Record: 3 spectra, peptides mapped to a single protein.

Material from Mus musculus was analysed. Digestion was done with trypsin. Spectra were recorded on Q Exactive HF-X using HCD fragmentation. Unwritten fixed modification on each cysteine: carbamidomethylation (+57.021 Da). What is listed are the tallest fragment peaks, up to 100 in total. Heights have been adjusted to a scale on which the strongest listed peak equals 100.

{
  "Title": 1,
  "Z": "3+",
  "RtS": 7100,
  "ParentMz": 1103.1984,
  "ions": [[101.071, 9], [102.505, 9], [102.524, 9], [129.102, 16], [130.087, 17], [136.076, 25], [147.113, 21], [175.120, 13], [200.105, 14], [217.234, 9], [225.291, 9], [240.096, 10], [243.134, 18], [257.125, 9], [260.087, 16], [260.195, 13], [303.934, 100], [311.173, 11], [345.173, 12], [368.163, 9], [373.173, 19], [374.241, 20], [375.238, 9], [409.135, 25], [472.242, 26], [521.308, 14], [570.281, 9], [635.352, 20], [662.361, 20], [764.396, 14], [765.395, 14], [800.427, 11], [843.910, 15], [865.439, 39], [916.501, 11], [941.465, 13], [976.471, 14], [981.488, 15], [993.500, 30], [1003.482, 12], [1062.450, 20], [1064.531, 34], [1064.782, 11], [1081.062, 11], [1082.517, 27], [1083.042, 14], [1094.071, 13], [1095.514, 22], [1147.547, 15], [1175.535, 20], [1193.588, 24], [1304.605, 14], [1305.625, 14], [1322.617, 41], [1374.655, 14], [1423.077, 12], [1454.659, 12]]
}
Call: SDGLVTDSSAELQALEQQLEEAQTENFNIK
Match confidence: 99%
Labelled peaks:
1322.617,y11
865.439,y7
1064.531,y9
993.500,y8
472.242,b5
1193.588,y10
147.113,y1
374.241,y3
1175.535,b12
1062.450,b11
635.352,y5
373.173,b4
243.134,int(EL)
130.087,y1-NH3
260.087,b3
129.102,y1-H2O
1147.547,a12
764.396,y6
1374.655,b14
1304.605,y11-H2O
976.471,y8-NH3
521.308,y4
200.105,int(QA)
260.195,y2
257.125,int(QQ)
101.071,Q immonium

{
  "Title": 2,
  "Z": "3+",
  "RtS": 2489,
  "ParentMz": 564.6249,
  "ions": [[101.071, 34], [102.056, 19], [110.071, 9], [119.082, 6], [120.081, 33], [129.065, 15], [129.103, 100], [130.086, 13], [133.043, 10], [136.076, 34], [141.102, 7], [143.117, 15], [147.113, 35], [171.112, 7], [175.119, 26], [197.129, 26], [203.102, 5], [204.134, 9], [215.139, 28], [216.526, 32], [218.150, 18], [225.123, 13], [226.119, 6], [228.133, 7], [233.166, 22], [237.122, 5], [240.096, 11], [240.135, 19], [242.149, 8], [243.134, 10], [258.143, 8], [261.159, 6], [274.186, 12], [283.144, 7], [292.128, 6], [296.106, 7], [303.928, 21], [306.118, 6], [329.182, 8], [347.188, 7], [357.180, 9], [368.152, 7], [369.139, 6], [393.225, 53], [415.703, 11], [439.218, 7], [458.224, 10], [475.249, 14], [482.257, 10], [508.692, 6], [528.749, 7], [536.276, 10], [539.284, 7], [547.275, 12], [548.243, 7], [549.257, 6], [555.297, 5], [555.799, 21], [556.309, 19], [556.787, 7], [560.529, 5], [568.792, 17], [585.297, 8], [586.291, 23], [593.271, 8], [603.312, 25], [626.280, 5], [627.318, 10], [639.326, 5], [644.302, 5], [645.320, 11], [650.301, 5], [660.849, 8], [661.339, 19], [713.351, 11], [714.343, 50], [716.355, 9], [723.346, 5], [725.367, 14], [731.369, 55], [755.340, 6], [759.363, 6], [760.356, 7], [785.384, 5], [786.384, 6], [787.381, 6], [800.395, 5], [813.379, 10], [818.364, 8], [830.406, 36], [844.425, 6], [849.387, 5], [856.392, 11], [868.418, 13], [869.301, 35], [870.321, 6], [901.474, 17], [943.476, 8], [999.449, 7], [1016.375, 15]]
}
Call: ELEKYQGLQQQEAK
Match confidence: 99%
Labelled peaks:
129.103,y1-H2O
731.369,y6
714.343,y6-NH3
830.406,b7-H2O
147.113,y1
101.071,Q immonium
136.076,Y immonium
215.139,a2
603.312,y5
102.056,a1
218.150,y2
901.474,y8
725.367,y12++
475.249,y4
130.086,y1-NH3
225.123,b2-H2O
415.703,b7-H2O++
713.351,y6-H2O
645.320,b5-H2O
458.224,y4-NH3
536.276,b9-H2O++
243.134,b2
482.257,b4-H2O
357.180,y6-H2O++
585.297,y5-H2O
329.182,y3-H2O
660.849,y11++
347.188,y3

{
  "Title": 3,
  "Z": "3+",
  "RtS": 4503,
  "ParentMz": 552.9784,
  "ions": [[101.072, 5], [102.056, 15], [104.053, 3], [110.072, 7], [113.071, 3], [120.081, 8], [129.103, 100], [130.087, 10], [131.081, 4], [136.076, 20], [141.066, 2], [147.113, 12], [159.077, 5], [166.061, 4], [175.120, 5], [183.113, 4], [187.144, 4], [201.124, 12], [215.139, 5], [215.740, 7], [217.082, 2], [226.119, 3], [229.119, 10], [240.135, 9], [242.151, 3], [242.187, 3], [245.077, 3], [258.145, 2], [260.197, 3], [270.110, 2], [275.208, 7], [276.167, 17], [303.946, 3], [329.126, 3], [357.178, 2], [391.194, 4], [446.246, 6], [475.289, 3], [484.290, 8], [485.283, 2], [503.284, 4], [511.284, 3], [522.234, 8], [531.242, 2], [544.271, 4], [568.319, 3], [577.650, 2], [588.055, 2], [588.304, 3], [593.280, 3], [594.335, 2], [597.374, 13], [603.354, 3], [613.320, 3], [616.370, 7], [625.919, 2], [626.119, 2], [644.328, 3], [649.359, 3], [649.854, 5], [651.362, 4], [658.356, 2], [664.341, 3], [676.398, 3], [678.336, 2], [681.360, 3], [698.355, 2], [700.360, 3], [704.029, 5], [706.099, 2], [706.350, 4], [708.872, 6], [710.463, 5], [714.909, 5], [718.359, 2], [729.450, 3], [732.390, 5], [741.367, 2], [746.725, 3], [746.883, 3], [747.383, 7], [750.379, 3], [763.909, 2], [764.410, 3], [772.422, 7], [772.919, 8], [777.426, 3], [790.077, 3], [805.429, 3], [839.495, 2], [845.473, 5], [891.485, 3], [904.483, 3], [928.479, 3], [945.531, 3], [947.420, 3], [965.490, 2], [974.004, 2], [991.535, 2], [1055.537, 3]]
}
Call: LDLQNKSEILENIK
Match confidence: 99%
Labelled peaks:
129.103,y1-H2O
102.056,E immonium
147.113,y1
201.124,a2
229.119,b2
130.087,y1-NH3
772.919,y13++ 13C
616.370,y5
772.422,y13++
714.909,y12++
649.854,y11-NH3++
101.072,Q immonium
503.284,y4
945.531,y8
242.187,y2-H2O
928.479,b8
649.359,y11-H2O++
729.450,y6
764.410,y13-NH3++ 13C
260.197,y2
763.909,y13-NH3++
594.335,y10++
658.356,y11++

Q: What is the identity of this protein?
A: Early endosome antigen 1 (Eea1, Q8BL66).

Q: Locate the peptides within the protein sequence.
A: ELEKYQGLQQQEAK (112-125), SDGLVTDSSAELQALEQQLEEAQTENFNIK (126-155), LDLQNKSEILENIK (786-799).

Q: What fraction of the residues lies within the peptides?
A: A total of 58 of 1411 residues (4%).